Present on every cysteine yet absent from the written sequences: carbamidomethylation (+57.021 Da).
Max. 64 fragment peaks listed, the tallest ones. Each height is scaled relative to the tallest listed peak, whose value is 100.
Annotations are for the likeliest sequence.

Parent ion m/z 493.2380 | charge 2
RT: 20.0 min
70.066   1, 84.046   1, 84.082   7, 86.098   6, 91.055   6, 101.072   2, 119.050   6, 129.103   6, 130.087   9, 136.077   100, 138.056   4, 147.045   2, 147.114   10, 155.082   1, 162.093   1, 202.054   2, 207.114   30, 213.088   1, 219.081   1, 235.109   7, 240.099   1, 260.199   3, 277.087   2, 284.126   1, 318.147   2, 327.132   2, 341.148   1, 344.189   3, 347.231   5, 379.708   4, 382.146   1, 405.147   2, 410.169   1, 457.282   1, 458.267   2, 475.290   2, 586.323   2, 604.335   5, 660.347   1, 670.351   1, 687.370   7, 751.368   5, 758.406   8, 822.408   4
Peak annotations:
147.114,y1
260.199,y2
347.231,y3
475.290,y4
604.335,y5
751.368,y6
822.408,y7
235.109,b2
382.146,b3
129.103,y1-18
130.087,y1-17
457.282,y4-18
458.267,y4-17
586.323,y5-18
687.370,y6-64
758.406,y7-64
318.147,b3-64
207.114,a2
219.081,int AM(ox)
277.087,int M(ox)E
405.147,int M(ox)EQ
84.046,imm. E-18
84.082,imm. K-17
86.098,imm. L/I
101.072,imm. Q
136.077,imm. Y
Best candidate: YAM(ox)EQSIK [almost certain, 99%]
PTMs: oxidation on M3
Calculated mass: 984.4586 Da
Explained intensity: 85%
Cleavages seen: 7 of 7
Protein: Poly(U)-binding-splicing factor PUF60 (PUF60, Q9UHX1)
Position in protein: 73-80
Taxon: Homo sapiens

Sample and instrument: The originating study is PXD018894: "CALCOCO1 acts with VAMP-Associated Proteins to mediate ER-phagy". Sample: Homo sapiens. Protease for the digest: trypsin. Run on Q Exactive, fragmented with HCD.